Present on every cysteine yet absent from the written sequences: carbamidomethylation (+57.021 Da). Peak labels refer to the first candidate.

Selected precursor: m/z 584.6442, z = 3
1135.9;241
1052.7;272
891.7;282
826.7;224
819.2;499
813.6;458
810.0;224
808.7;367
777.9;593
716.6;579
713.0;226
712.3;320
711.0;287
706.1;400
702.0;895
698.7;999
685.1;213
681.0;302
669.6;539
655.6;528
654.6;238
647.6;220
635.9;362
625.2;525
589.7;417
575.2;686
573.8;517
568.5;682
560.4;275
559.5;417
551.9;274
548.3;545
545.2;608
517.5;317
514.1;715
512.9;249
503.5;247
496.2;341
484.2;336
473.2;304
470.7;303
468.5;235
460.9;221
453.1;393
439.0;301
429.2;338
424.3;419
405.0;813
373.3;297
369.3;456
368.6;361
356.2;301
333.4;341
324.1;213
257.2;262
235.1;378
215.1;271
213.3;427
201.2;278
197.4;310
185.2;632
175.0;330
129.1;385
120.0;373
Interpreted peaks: y2 333.4, y4 517.5, y5 654.6, y10++ 568.5, y11++ 625.2, y13++ 702.0, y13+++ 468.5, y14+++ 514.1, y15++ 826.7, y15+++ 551.9, b2 213.3, b9++ 473.2, y1-H2O 129.1, y10-H2O+++ 373.3, a2 185.2
Top candidate: VLHPGLPDDPGHAIWK
Match confidence: 0.98
Other candidates: n/a
Explained intensity: 26%
Cleavages seen: 9 of 15
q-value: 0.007
Residues whose order the peaks leave open: P4-G5, P7-D9, P10-G11, A13-I14, W15-K16

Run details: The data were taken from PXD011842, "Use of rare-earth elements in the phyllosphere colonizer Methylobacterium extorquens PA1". The specimen is from Methylorubrum extorquens PA1. Sample details: strain: PA1; material: bacterial cells. Proteins were digested with trypsin. For these measurements the instrument was Orbitrap Fusion and fragmentation was done by HCD. Fragment tolerance: 0.5 m/z.